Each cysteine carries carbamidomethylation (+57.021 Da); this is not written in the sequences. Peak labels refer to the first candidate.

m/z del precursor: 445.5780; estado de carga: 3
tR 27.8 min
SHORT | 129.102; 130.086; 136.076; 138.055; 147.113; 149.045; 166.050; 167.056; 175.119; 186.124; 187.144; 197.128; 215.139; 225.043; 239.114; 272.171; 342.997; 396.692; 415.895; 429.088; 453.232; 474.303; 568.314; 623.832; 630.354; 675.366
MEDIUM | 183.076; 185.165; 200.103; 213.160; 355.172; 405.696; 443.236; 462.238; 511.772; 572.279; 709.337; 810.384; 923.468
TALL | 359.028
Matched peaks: 175.12 = y1 +R; 272.17 = y2 +P; 443.24 = y4 +GN; 572.28 = y5 +E; 709.34 = y6 +H; 355.17 = y6++; 810.38 = y7 +T; 405.70 = y7++; 923.47 = y8 +L; 462.24 = y8++; 511.77 = y9++ +V; 568.31 = y10++ +I; 200.10 = b2 +AQ; 396.69 = y7-H2O++; 453.23 = y8-H2O++; 623.83 = y11-NH3++; 183.08 = b2-NH3; 185.17 = internal IV-CO; 187.14 = internal LT-CO; 197.13 = internal LT-H2O; 213.16 = internal IV; 215.14 = internal LT; 239.11 = internal TH
Call: AQIVLTHEGNPR
Reliability: 0.99
Molecular formula: C57H95N19O18
Monoisotopic mass: 1333.7102 Da
Precursor mass error: +1.4 ppm
Observed mass: 1333.712 Da
Order taken from the database: A1-Q2, G9-N10

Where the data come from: Proteolysis was carried out with trypsin. For these measurements the instrument was Orbitrap Fusion and fragmentation was done by HCD.